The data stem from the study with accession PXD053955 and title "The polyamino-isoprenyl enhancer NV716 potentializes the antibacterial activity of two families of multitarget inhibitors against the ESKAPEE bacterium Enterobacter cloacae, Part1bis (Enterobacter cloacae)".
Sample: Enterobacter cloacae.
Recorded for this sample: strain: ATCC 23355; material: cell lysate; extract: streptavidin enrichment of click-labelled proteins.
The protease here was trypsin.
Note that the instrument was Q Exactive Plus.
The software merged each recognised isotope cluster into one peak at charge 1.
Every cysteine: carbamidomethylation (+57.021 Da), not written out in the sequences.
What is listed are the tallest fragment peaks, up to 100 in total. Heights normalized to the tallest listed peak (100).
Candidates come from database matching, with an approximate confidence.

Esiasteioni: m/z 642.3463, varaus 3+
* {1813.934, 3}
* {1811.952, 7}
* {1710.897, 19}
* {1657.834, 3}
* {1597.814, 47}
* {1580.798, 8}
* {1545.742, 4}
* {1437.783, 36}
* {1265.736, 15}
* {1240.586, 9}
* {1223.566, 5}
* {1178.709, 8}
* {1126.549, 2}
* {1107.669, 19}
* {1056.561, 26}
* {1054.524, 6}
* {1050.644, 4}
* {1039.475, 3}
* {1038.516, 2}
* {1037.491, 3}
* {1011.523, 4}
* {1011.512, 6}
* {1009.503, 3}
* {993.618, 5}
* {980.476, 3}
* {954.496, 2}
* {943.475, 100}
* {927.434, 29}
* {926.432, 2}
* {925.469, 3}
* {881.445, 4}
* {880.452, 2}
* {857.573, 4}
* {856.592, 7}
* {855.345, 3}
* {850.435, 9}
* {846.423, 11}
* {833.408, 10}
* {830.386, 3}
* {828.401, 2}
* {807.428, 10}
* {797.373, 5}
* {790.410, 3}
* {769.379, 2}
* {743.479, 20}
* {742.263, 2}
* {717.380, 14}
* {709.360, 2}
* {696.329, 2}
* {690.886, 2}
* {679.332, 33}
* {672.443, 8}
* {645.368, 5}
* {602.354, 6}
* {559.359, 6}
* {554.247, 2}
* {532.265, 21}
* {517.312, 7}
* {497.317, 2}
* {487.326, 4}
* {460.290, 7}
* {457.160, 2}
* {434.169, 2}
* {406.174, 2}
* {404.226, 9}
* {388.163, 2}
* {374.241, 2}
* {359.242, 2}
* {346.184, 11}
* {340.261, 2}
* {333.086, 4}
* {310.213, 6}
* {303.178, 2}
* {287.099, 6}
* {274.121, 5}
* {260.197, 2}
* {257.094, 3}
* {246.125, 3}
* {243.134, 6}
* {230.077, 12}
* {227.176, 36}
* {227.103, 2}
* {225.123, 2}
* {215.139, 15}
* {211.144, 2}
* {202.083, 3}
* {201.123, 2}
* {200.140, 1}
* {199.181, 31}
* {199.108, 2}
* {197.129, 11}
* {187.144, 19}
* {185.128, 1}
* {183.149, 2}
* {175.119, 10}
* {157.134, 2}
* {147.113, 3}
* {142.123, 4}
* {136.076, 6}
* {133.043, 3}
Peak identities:
- y1 +R, 175.119
- y3 +AL, 359.242
- y4 +T, 460.290
- y5 +V, 559.359
- y6 +L, 672.443
- y7 +A, 743.479
- y9 +HL, 993.618
- y9(2+), 497.317
- y10 +G, 1050.644
- y11 +G, 1107.669
- y12 +A, 1178.709
- y13 +S, 1265.736
- y14(2+) +D, 690.886
- y15 +G, 1437.783
- y16 +C, 1597.814
- y17 +L, 1710.897
- y18 +T, 1811.952
- b2 +LT, 215.139
- y10-NH3(2+), 517.312
- y16-NH3, 1580.798
- y16-H2O(2+), 790.410
- b2-H2O, 197.129
- b3-H2O, 310.213
- a2, 187.144
- internal-CGD, 333.086
- imm C(cam), 133.043
Candidates:
- LTLCGDSAGGHLALVTALR, probability 0.50
- ITLCGDSAGGHLALVTALR, probability 0.50
Observed mass: 1924.017 Da